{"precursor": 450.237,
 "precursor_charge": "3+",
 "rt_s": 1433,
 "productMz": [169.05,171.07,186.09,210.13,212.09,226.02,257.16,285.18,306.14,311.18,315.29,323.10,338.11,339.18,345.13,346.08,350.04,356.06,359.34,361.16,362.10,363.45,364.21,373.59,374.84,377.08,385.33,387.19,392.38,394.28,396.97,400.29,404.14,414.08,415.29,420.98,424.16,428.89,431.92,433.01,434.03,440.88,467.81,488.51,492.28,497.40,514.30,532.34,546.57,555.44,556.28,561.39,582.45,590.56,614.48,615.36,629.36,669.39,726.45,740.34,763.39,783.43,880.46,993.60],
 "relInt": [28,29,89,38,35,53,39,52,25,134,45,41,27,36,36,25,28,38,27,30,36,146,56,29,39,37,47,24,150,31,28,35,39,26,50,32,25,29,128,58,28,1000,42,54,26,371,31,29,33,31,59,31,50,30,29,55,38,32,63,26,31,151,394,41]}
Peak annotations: 186.09 b(2)+, 257.16 b(3)+, 363.45 y(3)+ or y(6)++, 392.38 y(7)++, 431.92 y(8)-H2O++, 440.88 y(8)++, 492.28 y(4)+, 497.40 y(9)++, 582.45 y(11)++, 629.36 y(5)+, 726.45 y(6)+, 783.43 y(7)+, 880.46 y(8)+, 993.60 y(9)+
Match: ANAVLPGPHETSR 99%
Mods: none; Formula: C57H93N19O19; Explained intensity: 59%; Measured neutral mass: 1347.689 Da

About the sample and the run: Sample conditions: run type: fraction series; organism: Candidatus Nanohaloarchaeum antarcticus with Halorubrum lacusprofundi (enrichment co-culture); material: cells (whole cell protein extract); extract: SDS-PAGE gel slice, in-gel trypsin digest; fraction: gel slice above 315 kDa. Enzymatic digestion was performed using trypsin. Instrument for these spectra: Orbitrap Fusion Lumos. Fragment tolerance: 0.5 m/z.